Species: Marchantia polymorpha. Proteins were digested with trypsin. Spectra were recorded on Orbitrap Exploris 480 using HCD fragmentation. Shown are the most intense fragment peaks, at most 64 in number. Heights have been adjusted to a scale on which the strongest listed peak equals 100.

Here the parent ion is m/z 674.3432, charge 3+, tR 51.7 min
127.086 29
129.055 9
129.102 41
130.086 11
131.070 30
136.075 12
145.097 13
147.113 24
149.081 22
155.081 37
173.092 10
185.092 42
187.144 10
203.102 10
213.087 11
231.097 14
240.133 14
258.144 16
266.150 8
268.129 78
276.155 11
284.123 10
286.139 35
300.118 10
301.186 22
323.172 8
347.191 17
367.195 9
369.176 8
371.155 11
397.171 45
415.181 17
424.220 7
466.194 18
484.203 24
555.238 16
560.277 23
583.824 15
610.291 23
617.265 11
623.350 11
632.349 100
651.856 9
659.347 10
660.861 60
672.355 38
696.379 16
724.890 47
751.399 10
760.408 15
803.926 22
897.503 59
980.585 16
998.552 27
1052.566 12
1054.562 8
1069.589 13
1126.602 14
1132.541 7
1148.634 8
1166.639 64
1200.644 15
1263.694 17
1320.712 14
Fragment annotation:
147.11,y1
276.16,y2
347.19,y3
672.36,y6
897.50,y8
998.55,y9
1069.59,y10
1166.64,y11
583.82,y11 2+
1263.69,y12
632.35,y12 2+
1320.71,y13
660.86,y13 2+
696.38,y14 2+
724.89,y15 2+
760.41,y16 2+
803.93,y17 2+
185.09,b2
286.14,b3
415.18,b4
129.10,y1-H2O
130.09,y1-NH3
1052.57,y10-NH3
1148.63,y11-H2O
623.35,y12-H2O 2+
651.86,y13-H2O 2+
751.40,y16-H2O 2+
268.13,b3-H2O
397.17,b4-H2O
484.20,b5-H2O
555.24,b6-H2O
258.14,a3
127.09,int(GP-CO)
145.10,int(AT-CO)
155.08,int(GP)
173.09,int(AT)
203.10,int(TE-CO)
213.09,int(TE-H2O)
231.10,int(TE)
266.15,int(PPA)
323.17,int(AGPP)
367.20,int(PPAT)
Hits:
1) [Acetyl]-AATESAGAGPPATPKPVEAEK, 0.99
Modifications: acetylation on the N-terminus | Calculated monoisotopic mass: 2020.0113 Da | Precursor mass error: -1.7 ppm | Intensity explained: 78% | Neutral mass: 2020.008 Da